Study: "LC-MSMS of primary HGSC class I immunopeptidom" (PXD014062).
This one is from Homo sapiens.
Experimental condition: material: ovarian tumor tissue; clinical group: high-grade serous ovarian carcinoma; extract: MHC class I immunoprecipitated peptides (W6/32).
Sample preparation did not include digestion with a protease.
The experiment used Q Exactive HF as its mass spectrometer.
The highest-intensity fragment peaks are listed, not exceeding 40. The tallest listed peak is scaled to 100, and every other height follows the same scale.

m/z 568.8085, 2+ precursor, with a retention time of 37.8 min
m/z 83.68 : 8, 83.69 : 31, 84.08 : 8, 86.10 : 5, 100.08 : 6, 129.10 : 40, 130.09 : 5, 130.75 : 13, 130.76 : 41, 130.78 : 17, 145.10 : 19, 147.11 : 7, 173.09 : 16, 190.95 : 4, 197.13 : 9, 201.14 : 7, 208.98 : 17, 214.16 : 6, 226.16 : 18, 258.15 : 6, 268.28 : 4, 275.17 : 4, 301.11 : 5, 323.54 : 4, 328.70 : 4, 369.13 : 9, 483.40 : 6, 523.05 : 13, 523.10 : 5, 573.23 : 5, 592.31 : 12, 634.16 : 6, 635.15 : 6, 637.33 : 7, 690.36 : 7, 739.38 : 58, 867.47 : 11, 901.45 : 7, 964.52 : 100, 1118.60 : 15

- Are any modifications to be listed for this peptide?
  No, none to report.

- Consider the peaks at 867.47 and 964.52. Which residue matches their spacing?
  Difference 97.05, in line with proline (P) (residue mass 97.05).

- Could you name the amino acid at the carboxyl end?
  That is lysine (K).

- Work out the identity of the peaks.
  m/z 84.08: immonium K-NH3
m/z 129.10: y1-H2O
m/z 130.09: y1-NH3
m/z 145.10: a2
m/z 147.11: y1
m/z 173.09: b2
m/z 226.16: int. PK
m/z 258.15: y2-NH3
m/z 275.17: y2
m/z 592.31: y5
m/z 690.36: int. PKFGPY
m/z 739.38: y6
m/z 867.47: y7
m/z 964.52: y8

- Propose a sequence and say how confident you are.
  ATPKFGPYQK
P(correct): 0.99

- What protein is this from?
  Serine/threonine-protein kinase LATS2 (LATS2, Q9NRM7), residues 66 to 75.

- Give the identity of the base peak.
  The peak at m/z 964.52 comes from y8, that is, the last 8 residues (PKFGPYQK), charge 1+.

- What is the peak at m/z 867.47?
  m/z 867.47 is identified as y7, representing the last 7 residues (KFGPYQK), charge 1+.

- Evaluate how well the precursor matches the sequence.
  That is an error of -0.1 ppm, since the calculated m/z is 568.8086.